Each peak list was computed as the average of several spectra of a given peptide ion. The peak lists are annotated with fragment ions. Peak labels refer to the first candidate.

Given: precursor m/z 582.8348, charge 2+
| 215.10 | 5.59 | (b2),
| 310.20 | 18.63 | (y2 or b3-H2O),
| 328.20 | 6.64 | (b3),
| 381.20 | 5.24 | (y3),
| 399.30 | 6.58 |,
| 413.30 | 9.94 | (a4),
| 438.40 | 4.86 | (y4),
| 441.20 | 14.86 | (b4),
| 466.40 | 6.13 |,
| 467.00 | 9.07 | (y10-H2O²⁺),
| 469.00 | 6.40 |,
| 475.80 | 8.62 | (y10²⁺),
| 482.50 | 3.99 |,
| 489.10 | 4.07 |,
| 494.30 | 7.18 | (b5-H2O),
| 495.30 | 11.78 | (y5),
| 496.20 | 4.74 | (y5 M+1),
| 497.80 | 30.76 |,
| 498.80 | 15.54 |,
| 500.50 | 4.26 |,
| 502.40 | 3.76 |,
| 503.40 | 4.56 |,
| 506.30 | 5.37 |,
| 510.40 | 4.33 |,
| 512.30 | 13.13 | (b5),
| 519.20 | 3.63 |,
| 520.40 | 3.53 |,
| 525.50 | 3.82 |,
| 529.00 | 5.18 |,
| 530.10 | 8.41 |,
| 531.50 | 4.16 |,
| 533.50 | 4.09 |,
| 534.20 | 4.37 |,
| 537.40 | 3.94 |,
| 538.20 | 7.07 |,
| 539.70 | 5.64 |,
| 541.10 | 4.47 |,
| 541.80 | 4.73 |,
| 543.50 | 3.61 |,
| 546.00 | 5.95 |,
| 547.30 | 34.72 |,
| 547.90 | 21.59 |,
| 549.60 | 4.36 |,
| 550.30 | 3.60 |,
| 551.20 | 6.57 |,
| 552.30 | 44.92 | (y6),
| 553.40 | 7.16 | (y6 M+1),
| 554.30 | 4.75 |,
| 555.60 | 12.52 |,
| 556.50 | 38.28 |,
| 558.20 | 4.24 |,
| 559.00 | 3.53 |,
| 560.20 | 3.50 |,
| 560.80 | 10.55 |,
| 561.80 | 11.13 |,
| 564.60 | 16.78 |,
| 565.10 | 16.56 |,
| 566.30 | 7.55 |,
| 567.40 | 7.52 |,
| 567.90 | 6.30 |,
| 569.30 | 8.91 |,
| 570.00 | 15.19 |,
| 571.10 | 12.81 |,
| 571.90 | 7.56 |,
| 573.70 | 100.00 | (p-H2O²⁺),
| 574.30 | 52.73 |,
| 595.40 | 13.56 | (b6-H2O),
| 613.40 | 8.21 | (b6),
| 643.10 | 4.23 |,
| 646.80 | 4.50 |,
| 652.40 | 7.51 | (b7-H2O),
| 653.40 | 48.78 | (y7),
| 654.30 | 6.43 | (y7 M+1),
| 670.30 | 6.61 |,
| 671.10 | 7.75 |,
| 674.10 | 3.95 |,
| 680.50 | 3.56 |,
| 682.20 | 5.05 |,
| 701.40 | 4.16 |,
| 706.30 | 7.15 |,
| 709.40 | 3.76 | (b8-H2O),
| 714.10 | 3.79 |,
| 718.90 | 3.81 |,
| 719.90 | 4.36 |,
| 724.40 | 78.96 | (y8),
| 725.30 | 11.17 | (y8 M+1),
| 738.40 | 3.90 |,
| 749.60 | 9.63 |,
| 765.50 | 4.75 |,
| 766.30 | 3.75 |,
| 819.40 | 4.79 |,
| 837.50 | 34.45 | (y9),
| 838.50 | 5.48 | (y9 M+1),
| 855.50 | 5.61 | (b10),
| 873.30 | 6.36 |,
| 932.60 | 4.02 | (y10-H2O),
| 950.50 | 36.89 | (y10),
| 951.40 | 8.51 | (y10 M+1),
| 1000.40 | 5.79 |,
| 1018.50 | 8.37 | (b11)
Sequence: ITLIATGGGAYK, high
Formula: C53H89N13O16
Monoisotopic mass: 1163.6550 Da
Order not fixed by the main ion series: I1-T2

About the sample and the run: Sample from Schizosaccharomyces pombe. Ion dissociation was performed by CID. Fragment tolerance: 0.5 m/z.